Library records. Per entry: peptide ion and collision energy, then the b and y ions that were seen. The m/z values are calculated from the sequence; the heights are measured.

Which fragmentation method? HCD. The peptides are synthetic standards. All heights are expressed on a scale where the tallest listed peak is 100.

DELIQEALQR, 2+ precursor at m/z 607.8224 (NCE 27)
175.119	7	y1
245.077	68	b2
303.178	9	y2
358.161	79	b3
372.704	5	y6^2
416.262	11	y3
429.246	7	y7^2
471.245	14	b4
485.788	8	y8^2
487.299	19	y4
599.304	5	b5
616.341	33	y5
728.346	4	b6
744.400	100	y6
799.383	3	b7
857.484	43	y7
970.568	12	y8

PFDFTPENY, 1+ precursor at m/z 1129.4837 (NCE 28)
245.128	6	b2
296.124	16	y2
360.155	26	b3
507.224	15	b4
522.219	100	y4
608.271	64	b5
705.324	5	b6
834.367	6	b7
948.410	7	b8

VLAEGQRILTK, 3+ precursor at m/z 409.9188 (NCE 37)
147.113	68	y1
213.160	26	b2
248.160	65	y2
361.245	13	y3
408.259	15	y7^2
472.780	9	y8^2
474.329	7	y4
508.298	21	y9^2
564.840	3	y10^2
630.430	11	y5
758.488	7	y6
815.510	100	y7
944.552	46	y8
1015.589	34	y9

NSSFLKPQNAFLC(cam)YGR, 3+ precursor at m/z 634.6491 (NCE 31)
175.119	11	y1
202.082	41	b2
232.140	8	y2
278.121	3	y4^2
289.114	7	b3
334.663	5	y5^2
395.204	19	y3
408.197	3	y6^2
436.183	2	b4
451.740	2	b8^2
508.762	2	b9^2
544.280	2	b10^2
549.267	3	b5
555.234	57	y4
613.293	34	y10^2
668.318	70	y5
677.340	36	y11^2
733.882	11	y12^2
807.417	18	y13^2
815.387	61	y6
850.932	19	y14^2
864.414	2	b15^2
886.424	24	y7
894.448	5	y15^2
902.473	3	b8
1000.467	17	y8
1016.516	3	b9
1087.553	2	b10
1128.526	5	y9
1225.578	100	y10
1353.673	5	y11
1466.757	2	y12

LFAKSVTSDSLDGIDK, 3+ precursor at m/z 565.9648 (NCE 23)
147.113	14	y1
261.160	32	b2
262.140	9	y2
330.682	5	y6^2
432.245	14	y4
518.769	9	b10^2
525.751	5	y10^2
547.272	55	y5
646.392	9	b6
660.356	27	y6
682.849	5	y13^2
718.367	100	y14^2
747.388	41	y7
775.391	5	b15^2
791.902	45	y15^2
834.472	5	b8
862.415	18	y8
949.447	18	y9
1036.531	9	b10
1050.495	9	y10

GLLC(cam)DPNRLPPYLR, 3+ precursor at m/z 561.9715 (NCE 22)
171.113	14	b2
284.197	10	b3
323.190	13	y5^2
444.228	3	b4
463.729	7	b8^2
520.271	15	b9^2
548.319	9	y4
559.254	3	b5
563.330	26	y9^2
568.798	7	b10^2
620.844	25	y10^2
645.372	26	y5
700.859	95	y11^2
757.401	100	y12^2
1039.535	6	b9

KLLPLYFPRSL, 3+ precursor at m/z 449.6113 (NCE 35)
132.102	2	y1
236.648	7	y4^2
242.186	1	b2
310.182	2	y5^2
355.270	17	b3
375.235	3	y3
452.323	12	b4
472.288	100	y4
565.407	26	b5
619.356	31	y5
728.471	15	b6
782.420	18	y6

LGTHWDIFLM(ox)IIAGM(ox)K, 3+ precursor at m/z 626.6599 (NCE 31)
147.113	8	y1
268.149	1	y5^2
294.148	6	y2
324.691	1	y6^2
351.170	28	y3
355.666	3	b6^2
398.209	22	y7^2
409.219	5	b4
422.207	56	y4
454.751	12	y8^2
485.743	16	b8^2
528.285	17	y9^2
535.291	65	y5
542.285	18	b9^2
595.299	6	b5
615.802	23	b10^2
648.375	60	y6
672.344	1	b11^2
710.326	30	b6
795.410	51	y7
823.410	52	b7
908.494	13	y8
970.478	100	b8
1055.563	7	y9
1083.562	35	b9
1230.598	21	b10
1343.682	4	b11

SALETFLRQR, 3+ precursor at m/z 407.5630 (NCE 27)
159.076	10	b2
175.119	2	y1
360.219	1	y5^2
410.743	18	y6^2
475.264	40	y7^2
531.806	100	y8^2
567.325	15	y9^2

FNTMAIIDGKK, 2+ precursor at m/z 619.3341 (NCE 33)
147.113	23	y1
262.119	99	b2
275.208	6	y2
332.229	47	y3
363.166	49	b3
372.734	1	y7^2
438.255	2	y8^2
447.256	32	y4
488.778	10	y9^2
494.207	1	b4
545.800	10	y10^2
560.340	48	y5
565.244	3	b5
673.424	46	y6
678.328	2	b6
744.461	100	y7
875.502	56	y8
976.550	77	y9
1090.593	14	y10

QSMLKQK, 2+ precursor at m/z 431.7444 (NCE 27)
147.113	64	y1
216.098	27	b2
258.679	4	y4^2
275.171	58	y2
324.199	22	y5^2
347.138	11	b3
358.692	12	b6^2
367.715	21	y6^2
403.266	100	y3
460.222	5	b4
516.350	69	y4
588.317	14	b5
647.391	77	y5
716.376	27	b6
734.423	54	y6